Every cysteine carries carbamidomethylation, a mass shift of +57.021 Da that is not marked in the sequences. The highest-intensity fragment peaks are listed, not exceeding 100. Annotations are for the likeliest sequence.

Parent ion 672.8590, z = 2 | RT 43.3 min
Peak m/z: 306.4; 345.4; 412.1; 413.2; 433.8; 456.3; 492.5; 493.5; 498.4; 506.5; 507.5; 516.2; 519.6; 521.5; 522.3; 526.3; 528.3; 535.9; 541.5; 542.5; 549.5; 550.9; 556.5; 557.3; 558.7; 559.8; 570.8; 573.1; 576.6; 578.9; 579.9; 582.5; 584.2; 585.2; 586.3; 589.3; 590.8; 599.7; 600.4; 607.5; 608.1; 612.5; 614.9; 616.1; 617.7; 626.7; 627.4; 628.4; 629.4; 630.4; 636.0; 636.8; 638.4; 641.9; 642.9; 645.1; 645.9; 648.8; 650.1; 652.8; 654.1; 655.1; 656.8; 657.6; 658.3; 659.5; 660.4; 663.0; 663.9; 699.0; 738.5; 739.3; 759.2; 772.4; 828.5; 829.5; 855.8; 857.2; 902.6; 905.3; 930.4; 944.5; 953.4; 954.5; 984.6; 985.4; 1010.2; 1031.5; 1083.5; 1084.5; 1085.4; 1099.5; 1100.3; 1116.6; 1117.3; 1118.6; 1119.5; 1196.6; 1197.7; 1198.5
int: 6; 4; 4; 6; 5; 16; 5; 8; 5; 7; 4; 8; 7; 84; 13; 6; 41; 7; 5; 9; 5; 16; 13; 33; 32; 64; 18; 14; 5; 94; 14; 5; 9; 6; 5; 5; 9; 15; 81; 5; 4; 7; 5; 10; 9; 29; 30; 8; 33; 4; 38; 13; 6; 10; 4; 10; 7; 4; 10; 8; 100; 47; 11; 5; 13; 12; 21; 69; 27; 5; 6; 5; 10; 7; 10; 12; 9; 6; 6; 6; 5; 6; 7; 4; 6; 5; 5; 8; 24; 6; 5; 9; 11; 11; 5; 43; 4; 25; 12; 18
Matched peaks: 772.4 y(6) | 829.5 y(7) +G | 944.5 y(8) +D | 1031.5 y(9) +S | 1118.6 y(10) +S | 559.8 y(10)(2+) | 516.2 b(5) | 573.1 b(6) +G | 1099.5 b(10) | 1198.5 b(11) +V | 498.4 b(5)-H2O | 1119.5 y(10) iso1
Call: LISSDGHEFIVK (0.90)
Mods: none
Share of listed intensity explained: 13%
Bonds covered: 7 of 11
Measured neutral mass: 1343.703 Da
Stretches of unproven order: H7-I10

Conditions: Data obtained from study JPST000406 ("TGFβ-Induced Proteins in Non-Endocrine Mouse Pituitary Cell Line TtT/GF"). Material from Mus musculus was analysed. Recorded for this sample: strain: TtT/GF; material: cultured cells; silac mix: vehicle (light) and TGFβ (heavy); fraction: fraction 9. The protease here was trypsin. The instrument used was LTQ Orbitrap. Expect fragment mass errors of up to 0.5 m/z.